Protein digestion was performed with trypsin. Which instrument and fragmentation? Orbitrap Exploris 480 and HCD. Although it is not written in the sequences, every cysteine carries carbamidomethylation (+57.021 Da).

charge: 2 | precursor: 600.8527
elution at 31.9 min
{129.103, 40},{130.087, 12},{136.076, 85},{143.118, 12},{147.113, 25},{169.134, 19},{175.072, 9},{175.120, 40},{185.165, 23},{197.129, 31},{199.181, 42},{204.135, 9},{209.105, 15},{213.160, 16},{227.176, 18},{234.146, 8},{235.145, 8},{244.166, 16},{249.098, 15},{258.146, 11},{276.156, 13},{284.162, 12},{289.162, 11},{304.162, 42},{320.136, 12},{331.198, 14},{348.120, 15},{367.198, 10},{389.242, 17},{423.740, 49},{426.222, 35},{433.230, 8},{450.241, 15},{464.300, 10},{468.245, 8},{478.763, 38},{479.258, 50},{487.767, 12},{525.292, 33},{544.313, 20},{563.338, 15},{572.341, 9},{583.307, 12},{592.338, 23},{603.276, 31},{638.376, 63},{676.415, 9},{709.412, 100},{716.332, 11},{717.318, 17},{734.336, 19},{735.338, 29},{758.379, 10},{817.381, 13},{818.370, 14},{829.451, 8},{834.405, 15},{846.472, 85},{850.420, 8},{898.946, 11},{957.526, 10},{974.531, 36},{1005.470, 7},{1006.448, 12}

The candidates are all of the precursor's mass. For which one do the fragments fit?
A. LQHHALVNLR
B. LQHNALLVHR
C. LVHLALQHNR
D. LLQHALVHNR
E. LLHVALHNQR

D

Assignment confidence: confident
Fragment matches:
y6 709.412
y7 846.472
y5 638.376
y8-17^2+ 479.258
y7^2+ 423.740
a2 199.181
y1 175.120
y8 974.531
y3 426.222
y4 525.292
internal LV-28 185.165
precursor-17^2+ 592.338
y9^2+ 544.313
b2 227.176
internal LV 213.160
b5 563.338
internal HA 209.105
y8^2+ 487.767
y2 289.162
b6 676.415
y7-17 829.451